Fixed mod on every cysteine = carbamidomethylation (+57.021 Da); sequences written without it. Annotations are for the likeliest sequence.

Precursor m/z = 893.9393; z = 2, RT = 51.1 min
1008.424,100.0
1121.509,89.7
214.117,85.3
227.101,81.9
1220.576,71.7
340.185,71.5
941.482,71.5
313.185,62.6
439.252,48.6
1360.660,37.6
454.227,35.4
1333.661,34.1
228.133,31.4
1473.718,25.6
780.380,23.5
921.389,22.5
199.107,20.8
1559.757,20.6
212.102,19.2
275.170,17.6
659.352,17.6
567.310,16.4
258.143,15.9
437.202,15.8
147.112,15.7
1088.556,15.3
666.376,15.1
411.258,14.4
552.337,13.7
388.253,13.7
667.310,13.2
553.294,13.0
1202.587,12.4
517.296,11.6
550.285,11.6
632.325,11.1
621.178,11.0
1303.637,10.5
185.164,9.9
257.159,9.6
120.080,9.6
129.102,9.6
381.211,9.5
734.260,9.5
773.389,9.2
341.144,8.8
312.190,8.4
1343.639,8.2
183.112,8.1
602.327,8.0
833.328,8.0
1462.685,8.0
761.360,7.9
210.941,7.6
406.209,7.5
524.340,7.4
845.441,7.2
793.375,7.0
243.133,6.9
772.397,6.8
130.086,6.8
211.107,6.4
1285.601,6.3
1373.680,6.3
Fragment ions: 129.102 = y1-H2O; 130.086 = y1-NH3; 147.112 = y1; 199.107 = int. PE-CO; 211.107 = b2-NH3; 212.102 = int. NP; 227.101 = int. PE; 228.133 = b2; 243.133 = int. EI; 257.159 = y2-H2O; 258.143 = y2-NH3; 275.170 = y2; 340.185 = int. PEI; 341.144 = int. NPE; 388.253 = y3; 437.202 = b4-NH3; 439.252 = int. PEIV; 454.227 = b4; 517.296 = y4; 550.285 = b5-NH3; 552.337 = int. PEIVI; 567.310 = b5; 632.325 = y5; 666.376 = b6; 761.360 = y6; 780.380 = y13++; 921.389 = y7; 1008.424 = y8; 1121.509 = y9; 1220.576 = y10; 1333.661 = y11; 1559.757 = y13
Possible peptides:
* INPEIVISCEDEIQK - high, 90%
Modifications: only the fixed ones
Formula: C76H127N19O28S
Monoisotopic mass: 1785.8819 Da
Bond coverage: 12 of 14
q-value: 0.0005
Protein match: Golgi apparatus protein 1-like isoform X1 (LOC116292546, A0A6P8HIS0)
Observed mass: 1785.864 Da
Stretches of unproven order: I1-N2, P3-E4

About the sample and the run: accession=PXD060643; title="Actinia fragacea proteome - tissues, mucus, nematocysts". The analysed material came from Actinia fragacea. Experimental condition: extract: SDT buffer protein extract, trypsin digest. Peptides were generated by digestion with trypsin. The instrument was Q Exactive HF, and the fragmentation method was HCD.